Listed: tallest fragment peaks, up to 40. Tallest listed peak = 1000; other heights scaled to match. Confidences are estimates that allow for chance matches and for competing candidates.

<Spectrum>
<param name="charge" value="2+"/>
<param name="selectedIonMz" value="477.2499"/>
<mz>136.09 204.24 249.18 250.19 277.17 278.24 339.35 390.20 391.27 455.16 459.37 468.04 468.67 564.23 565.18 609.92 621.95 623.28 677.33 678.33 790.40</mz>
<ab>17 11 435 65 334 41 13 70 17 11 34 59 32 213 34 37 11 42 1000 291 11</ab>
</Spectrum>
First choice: YIISENSK [likely, 65%]; else YILSENSK [long shot, 25%]
These differ only by I and L, which have the same mass.
Observed mass: 952.485 Da
Ions assigned, taking the likeliest candidate:
249.18,a2
277.17,b2
390.20,b3
391.27,b3 isotope
564.23,y5
565.18,y5 isotope
677.33,y6
678.33,y6 isotope

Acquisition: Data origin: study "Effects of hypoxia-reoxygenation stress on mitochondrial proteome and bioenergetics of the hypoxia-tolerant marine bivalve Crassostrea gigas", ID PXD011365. This one is from Magallana gigas. The sample: material: gill mitochondria; extract: phosphoprotein-enriched mitochondrial proteins. The proteins had been digested by trypsin. Fragment m/z values are accurate only to about 0.5.